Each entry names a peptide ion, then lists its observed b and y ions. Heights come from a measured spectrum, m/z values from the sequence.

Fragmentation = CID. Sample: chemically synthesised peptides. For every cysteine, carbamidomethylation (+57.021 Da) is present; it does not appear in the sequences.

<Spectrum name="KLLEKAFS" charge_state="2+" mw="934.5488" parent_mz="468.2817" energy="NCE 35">
<mz>242.186 242.660 253.118 342.226 347.692 355.270 404.234 415.760 452.250 484.313 581.293 612.408 683.445 694.377 807.461 830.513</mz>
<intensity>12 3 16 2 8 10 2 96 17 13 24 20 17 100 85 6</intensity>
<ann>"b(2)" "b(4) 2+" "y(2)" "b(6) 2+" "y(6) 2+" "b(3)" "y(7) 2+" "b(7) 2+" "y(4)" "b(4)" "y(5)" "b(5)" "b(6)" "y(6)" "y(7)" "b(7)"</ann>
</Spectrum>

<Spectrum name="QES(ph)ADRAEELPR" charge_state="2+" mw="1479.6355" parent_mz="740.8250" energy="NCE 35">
<mz>258.108 272.172 357.693 384.140 385.256 419.658 425.107 435.743 484.179 493.257 496.144 514.298 528.775 548.701 605.243 611.171 612.274 643.341 653.769 676.796 714.378 838.309 870.479 967.352 1056.543 1096.394 1209.478 1223.542 1306.531 1352.584</mz>
<intensity>1 53 11 3 84 2 3 27 8 19 19 40 39 6 5 22 49 100 8 62 26 1 13 6 6 2 3 3 4 2</intensity>
<ann>"b(2)" "y(2)" "y(6) 2+" "b(6) 2+" "y(3)" "b(7) 2+" "b(3)" "y(7) 2+" "b(8) 2+" "y(8) 2+" "b(4)" "y(4)" "y(9) 2+" "b(9) 2+" "b(10) 2+" "b(5)" "y(10) 2+" "y(5)" "b(11) 2+" "y(11) 2+" "y(6)" "b(7)" "y(7)" "b(8)" "y(9)" "b(9)" "b(10)" "y(10)" "b(11)" "y(11)"</ann>
</Spectrum>

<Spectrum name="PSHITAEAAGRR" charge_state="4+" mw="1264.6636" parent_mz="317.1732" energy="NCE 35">
<mz>161.579 175.119 194.624 218.121 230.143 244.137 265.662 268.645 277.819 304.164 322.151 330.183 331.220 361.200 364.525 365.701 368.685 388.242 390.211 404.203 416.225 435.235 439.722 472.767</mz>
<intensity>3 6 1 5 2 2 27 31 9 21 22 22 6 2 5 100 6 7 44 3 85 7 1 14</intensity>
<ann>"b(3) 2+" "y(1)" "y(3) 2+" "b(4) 2+" "y(4) 2+" "y(7) 3+" "y(5) 2+" "b(5) 2+" "y(8) 3+" "b(6) 2+" "b(3)" "y(6) 2+" "y(2)" "y(10) 3+" "b(11) 3+" "y(7) 2+" "b(7) 2+" "y(3)" "y(11) 3+" "b(8) 2+" "y(8) 2+" "b(4)" "b(9) 2+" "y(9) 2+"</ann>
</Spectrum>

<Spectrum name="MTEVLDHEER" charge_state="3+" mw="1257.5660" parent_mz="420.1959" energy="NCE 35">
<mz>233.095 285.635 304.162 343.149 362.138 399.691 433.204 449.225 513.746 564.270 570.263 685.290 798.374</mz>
<intensity>11 6 3 2 1 16 2 16 61 100 6 2 2</intensity>
<ann>"b(2)" "y(4) 2+" "y(2)" "y(5) 2+" "b(3)" "y(6) 2+" "y(3)" "y(7) 2+" "y(8) 2+" "y(9) 2+" "y(4)" "y(5)" "y(6)"</ann>
</Spectrum>

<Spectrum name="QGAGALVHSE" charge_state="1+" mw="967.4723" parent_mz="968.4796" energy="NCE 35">
<mz>372.151 471.220 498.267 584.304 597.336 655.341 712.362 734.394 783.400 821.426 840.421</mz>
<intensity>81 29 4 22 25 8 19 57 18 100 14</intensity>
<ann>"y(3)" "y(4)" "b(6)" "y(5)" "b(7)" "y(6)" "y(7)" "b(8)" "y(8)" "b(9)" "y(9)"</ann>
</Spectrum>

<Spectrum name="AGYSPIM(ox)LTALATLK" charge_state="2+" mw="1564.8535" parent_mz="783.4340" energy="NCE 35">
<mz>260.197 292.129 361.245 379.161 432.282 476.214 545.366 589.298 594.357 616.403 637.873 717.451 719.405 736.333 747.915 830.535 849.417 950.465 977.570 1021.502 1090.654 1134.586 1187.707 1205.623 1274.739 1306.671 1419.755</mz>
<intensity>2 3 14 11 9 1 9 4 100 12 79 20 14 4 3 17 5 3 26 3 9 6 86 6 14 2 1</intensity>
<ann>"y(2)" "b(3)" "y(3)" "b(4)" "y(4)" "b(5)" "y(5)" "b(6)" "y(11) 2+" "y(6)" "y(12) 2+" "y(7)" "y(13) 2+" "b(7)" "y(14) 2+" "y(8)" "b(8)" "b(9)" "y(9)" "b(10)" "y(10)" "b(11)" "y(11)" "b(12)" "y(12)" "b(13)" "b(14)"</ann>
</Spectrum>

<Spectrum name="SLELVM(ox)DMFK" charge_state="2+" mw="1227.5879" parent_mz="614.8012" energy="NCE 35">
<mz>201.123 294.181 330.166 393.680 425.222 443.250 450.222 514.743 540.249 542.318 571.285 687.284 689.354 786.352 804.381 899.437 935.421 1028.479 1082.490</mz>
<intensity>30 20 36 6 18 39 2 61 35 31 10 81 14 100 6 81 22 84 19</intensity>
<ann>"b(2)" "y(2)" "b(3)" "y(6) 2+" "y(3)" "b(4)" "y(7) 2+" "y(8) 2+" "y(4)" "b(5)" "y(9) 2+" "y(5)" "b(6)" "y(6)" "b(7)" "y(7)" "b(8)" "y(8)" "b(9)"</ann>
</Spectrum>

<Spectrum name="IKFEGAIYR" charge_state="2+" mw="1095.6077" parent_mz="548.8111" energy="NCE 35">
<mz>175.119 242.186 338.182 389.255 428.222 451.266 492.269 518.297 522.303 575.319 579.325 646.356 708.367 759.440 855.436 922.503</mz>
<intensity>3 15 4 8 1 4 39 8 6 2 19 2 21 2 100 2</intensity>
<ann>"y(1)" "b(2)" "y(2)" "b(3)" "y(7) 2+" "y(3)" "y(8) 2+" "b(4)" "y(4)" "b(5)" "y(5)" "b(6)" "y(6)" "b(7)" "y(7)" "b(8)"</ann>
</Spectrum>

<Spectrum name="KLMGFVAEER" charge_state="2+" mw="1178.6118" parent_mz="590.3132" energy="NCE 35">
<mz>175.119 242.186 304.162 373.227 374.215 430.248 433.204 469.724 504.241 526.266 577.317 603.310 676.385 747.422 750.378 807.400 876.465 938.440 1005.507 1051.524</mz>
<intensity>3 7 38 7 1 5 6 1 17 2 8 21 10 4 14 53 39 100 8 59</intensity>
<ann>"y(1)" "b(2)" "y(2)" "b(3)" "b(7) 2+" "b(4)" "y(3)" "y(8) 2+" "y(4)" "y(9) 2+" "b(5)" "y(5)" "b(6)" "b(7)" "y(6)" "y(7)" "b(8)" "y(8)" "b(9)" "y(9)"</ann>
</Spectrum>

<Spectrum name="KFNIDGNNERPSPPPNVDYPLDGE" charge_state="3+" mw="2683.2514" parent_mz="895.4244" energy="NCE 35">
<mz>503.298 530.246 594.791 618.325 675.346 686.834 693.309 735.360 783.887 789.389 808.336 826.899 832.413 938.969 996.482 1021.447 1032.474 1078.014 1091.488 1118.500 1126.540 1183.082 1205.051 1215.553 1240.596 1269.106 1278.585 1312.606 1496.690</mz>
<intensity>1 25 7 2 2 26 8 3 4 2 6 3 2 20 22 1 3 100 1 2 3 7 1 1 7 3 2 8 2</intensity>
<ann>"b(4)" "y(5)" "b(10) 2+" "b(5)" "b(6)" "b(12) 2+" "y(6)" "b(13) 2+" "b(14) 2+" "b(7)" "y(7)" "y(15) 2+" "b(15) 2+" "b(17) 2+" "b(18) 2+" "y(9)" "b(9)" "b(19) 2+" "y(20) 2+" "y(10)" "b(20) 2+" "b(21) 2+" "y(22) 2+" "y(11)" "b(22) 2+" "b(23) 2+" "y(23) 2+" "y(12)" "y(14)"</ann>
</Spectrum>